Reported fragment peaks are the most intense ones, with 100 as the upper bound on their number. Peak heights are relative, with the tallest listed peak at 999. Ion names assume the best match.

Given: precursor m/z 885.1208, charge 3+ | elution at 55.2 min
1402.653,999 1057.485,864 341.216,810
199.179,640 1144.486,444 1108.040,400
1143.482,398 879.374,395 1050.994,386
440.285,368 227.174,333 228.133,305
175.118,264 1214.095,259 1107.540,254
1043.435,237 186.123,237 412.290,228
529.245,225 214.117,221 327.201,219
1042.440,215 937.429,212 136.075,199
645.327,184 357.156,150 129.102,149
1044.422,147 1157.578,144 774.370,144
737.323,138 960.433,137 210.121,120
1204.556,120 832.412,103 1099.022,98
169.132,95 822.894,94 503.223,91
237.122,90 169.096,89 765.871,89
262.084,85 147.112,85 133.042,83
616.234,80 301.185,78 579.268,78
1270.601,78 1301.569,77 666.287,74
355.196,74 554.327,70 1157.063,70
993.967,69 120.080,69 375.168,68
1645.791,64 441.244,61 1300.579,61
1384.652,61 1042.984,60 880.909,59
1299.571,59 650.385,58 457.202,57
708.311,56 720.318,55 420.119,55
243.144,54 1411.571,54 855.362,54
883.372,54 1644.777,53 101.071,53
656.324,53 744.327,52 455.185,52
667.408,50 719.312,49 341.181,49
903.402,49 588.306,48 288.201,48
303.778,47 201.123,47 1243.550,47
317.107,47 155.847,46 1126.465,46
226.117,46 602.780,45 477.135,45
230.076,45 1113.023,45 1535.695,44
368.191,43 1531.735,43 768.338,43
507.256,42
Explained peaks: 175.118: y1, 588.306: y5, 645.327: y6, 774.370: y7, 903.402: y8, 960.433: y9, 1057.485: y10, 529.245: y10(2+), 1204.556: y11, 602.780: y11(2+), 1402.653: y13, 765.871: y14(2+), 1644.777: y15, 822.894: y15(2+), 937.429: y17(2+), 993.967: y18(2+), 1050.994: y19(2+), 1107.540: y20(2+), 1157.063: y21(2+), 1214.095: y22(2+), 227.174: b2, 341.216: b3, 440.285: b4, 667.408: b6, 1384.652: y13-18, 1099.022: y20-17(2+), 650.385: b6-17, 199.179: a2, 412.290: a4, 186.123: internal-NV-28, 214.117: internal-NV, 228.133: internal-IN, 230.076: internal-ND, 243.144: internal-NK, 327.201: internal-INV, 441.244: internal-NVIN, 457.202: internal-NIND, 101.071: Q immonium, 120.080: F immonium, 1108.040: y20(2+) 13C, 1645.791: y15 13C
Putative peptide: IINVININDNKPTFPGEEGGQIDR (0.99)
Modifications: none
Formula: C115H185N33O39
Monoisotopic mass: 2652.3507 Da
Precursor mass error: -3.8 ppm
Explained intensity: 61%
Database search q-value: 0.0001
Protein: Protocadherin-like protein (LOC116305383, A0A6P8IZC5)
Position in protein: 1589-1612
Stretches of unproven order: N8-D9, P12-T13, G20-D23

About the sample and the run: Sample source (organism): Actinia fragacea. The sample: extract: SDT buffer protein extract, trypsin digest. The peptides come from proteins digested with trypsin. These are HCD spectra acquired on Q Exactive HF.